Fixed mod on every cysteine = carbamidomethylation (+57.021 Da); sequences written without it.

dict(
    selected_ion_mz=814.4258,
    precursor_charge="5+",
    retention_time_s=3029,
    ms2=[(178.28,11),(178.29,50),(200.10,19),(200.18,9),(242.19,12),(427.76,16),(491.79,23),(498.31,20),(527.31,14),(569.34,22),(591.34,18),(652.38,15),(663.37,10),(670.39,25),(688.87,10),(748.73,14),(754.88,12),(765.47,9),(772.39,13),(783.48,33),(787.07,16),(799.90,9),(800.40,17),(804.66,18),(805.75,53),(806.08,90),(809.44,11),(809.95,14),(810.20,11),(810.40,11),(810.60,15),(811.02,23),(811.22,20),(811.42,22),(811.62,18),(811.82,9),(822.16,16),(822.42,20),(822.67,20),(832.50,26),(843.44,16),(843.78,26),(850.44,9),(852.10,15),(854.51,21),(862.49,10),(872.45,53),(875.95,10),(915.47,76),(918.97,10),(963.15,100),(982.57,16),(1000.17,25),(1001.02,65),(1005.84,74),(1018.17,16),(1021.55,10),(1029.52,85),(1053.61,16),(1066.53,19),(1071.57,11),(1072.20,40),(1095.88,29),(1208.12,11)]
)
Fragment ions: 688.87 [y_12^2] | 1001.02 [y_18^2] | 1208.12 [y_22^2] | 805.75 [y_22^3] | 843.44 [y_23^3 +L] | 872.45 [y_24^3 +S] | 915.47 [y_25^3 +E] | 963.15 [y_26^3 +E[Methyl]] | 1005.84 [y_27^3 +Q] | 1029.52 [y_28^3 +A] | 1072.20 [y_29^3 +Q] | 1095.88 [y_30^3 +A] | 498.31 [b_5] | 569.34 [b_6 +A] | 670.39 [b_7 +T] | 783.48 [b_8 +I] | 854.51 [b_9 +A] | 427.76 [b_9^2] | 982.57 [b_10 +Q] | 491.79 [b_10^2] | 1053.61 [b_11 +A] | 527.31 [b_11^2] | 591.34 [b_12^2 +Q] | 652.38 [b_7-H2O] | 765.47 [b_8-H2O] | 811.02 [parent-NH3^5] | 200.10 [int AQ] | 806.08 [y_22^3 13C] | 811.22 [parent-NH3^5 13C] | 811.42 [parent-NH3^5 13C2] | 811.62 [parent-NH3^5 13C3] | 843.78 [y_23^3 13C]
Peptide call: AKNALATIAQAQE[Methyl]ESLGDNKPADDLLNLEGVDRDLAFK
Match confidence: 0.20
Lower-ranked matches: AKNALATIAQAQEE[Methyl]SLGDNKPADDLLNLEGVDRDLAFK, 0.20; another sequence or form, 0.60
The fragments leave the site open.

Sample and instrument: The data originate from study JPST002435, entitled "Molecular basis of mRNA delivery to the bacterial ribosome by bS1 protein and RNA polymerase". Sample source (organism): Escherichia coli. Sample details: fraction: peptide SEC fraction 5. Peptides were produced with trypsin as the protease. Data were collected with HCD fragmentation on Orbitrap Fusion Lumos.